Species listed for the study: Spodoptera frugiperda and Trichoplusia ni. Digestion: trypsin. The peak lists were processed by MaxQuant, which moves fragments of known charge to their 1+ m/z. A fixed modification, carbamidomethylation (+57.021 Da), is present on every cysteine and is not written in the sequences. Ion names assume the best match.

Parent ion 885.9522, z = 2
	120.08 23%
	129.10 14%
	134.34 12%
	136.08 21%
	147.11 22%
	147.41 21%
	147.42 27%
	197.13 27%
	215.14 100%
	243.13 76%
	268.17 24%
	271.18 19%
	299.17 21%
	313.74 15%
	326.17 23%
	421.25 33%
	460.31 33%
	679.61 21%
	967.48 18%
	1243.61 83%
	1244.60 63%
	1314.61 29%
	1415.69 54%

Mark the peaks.
215.14,a_2
1243.61,y_10
243.13,b_2
1415.69,y_12
460.31,y_4
1314.61,y_11
120.08,imm F
147.11,y_1
967.48,y_8
129.10,y_1-H2O

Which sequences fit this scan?
EILTAFENFDMSLIK, 0.99

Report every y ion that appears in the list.
y1, y4, y8, y10, y11 and y12.

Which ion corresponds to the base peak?
The peak at m/z 215.14 is a_2: the first 2 residues (EI), charge 1+, minus CO.

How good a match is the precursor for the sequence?
Against the calculated m/z of 885.9528, the error is -0.6 ppm.

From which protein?
DNA topoisomerase 2-binding protein 1 (LOC113492968, A0A7E5VE29, Trichoplusia ni), residues 355 to 369.